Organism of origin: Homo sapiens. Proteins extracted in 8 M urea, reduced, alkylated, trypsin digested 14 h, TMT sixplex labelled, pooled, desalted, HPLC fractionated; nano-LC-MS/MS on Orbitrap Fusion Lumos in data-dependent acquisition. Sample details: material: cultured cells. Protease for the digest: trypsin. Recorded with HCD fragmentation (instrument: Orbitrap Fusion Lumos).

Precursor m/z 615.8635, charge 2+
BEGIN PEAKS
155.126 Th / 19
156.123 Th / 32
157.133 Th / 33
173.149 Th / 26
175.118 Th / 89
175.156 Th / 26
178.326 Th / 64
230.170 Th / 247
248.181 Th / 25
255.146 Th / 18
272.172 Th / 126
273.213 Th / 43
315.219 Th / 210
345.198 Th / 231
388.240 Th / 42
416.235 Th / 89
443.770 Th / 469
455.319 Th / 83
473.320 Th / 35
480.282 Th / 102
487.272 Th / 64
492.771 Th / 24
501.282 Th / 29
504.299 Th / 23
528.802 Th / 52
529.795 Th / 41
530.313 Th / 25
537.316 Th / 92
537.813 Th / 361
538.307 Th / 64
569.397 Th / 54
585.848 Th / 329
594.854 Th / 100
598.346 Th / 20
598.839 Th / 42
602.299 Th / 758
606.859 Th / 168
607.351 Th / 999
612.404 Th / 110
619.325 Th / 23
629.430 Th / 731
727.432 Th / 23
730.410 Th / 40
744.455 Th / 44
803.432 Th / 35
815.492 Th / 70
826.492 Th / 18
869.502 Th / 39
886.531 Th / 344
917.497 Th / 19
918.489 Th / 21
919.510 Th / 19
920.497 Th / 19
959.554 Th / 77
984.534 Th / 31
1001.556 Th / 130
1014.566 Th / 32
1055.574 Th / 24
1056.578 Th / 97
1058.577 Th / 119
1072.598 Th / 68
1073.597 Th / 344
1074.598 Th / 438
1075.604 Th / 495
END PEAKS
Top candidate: (tmt)-DAADK(tmt)PR
Probability correct: 0.99
Runners-up: -
Elemental formula: C47[13C]8H93N13[15N]2O16; Matched intensity: 57%; Cleavages seen: 6 of 6; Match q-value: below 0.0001; Source protein: Chromobox protein homolog 3 (CBX3, Q13185); Position in protein: 109-115; Measured neutral mass: 1229.712 Da; Stretches of unproven order: none
Ions assigned: 607.351: parent-NH3++, 602.299: b(4), 629.430: y(3), 443.770: y(6)++, 886.531: y(6), 230.170: whole tag, 345.198: b(1), 606.859: parent-H2O++, 272.172: y(2), 612.404: y(3)-NH3, 480.282: b(5)++, 175.118: y(1), 416.235: b(2), 455.319: K(tmt)P internal, 959.554: b(5), 815.492: y(5), 487.272: b(3), 528.802: b(6)++, 744.455: y(4), 388.240: a(2), 869.502: y(6)-NH3, 727.432: y(4)-NH3, 255.146: y(2)-NH3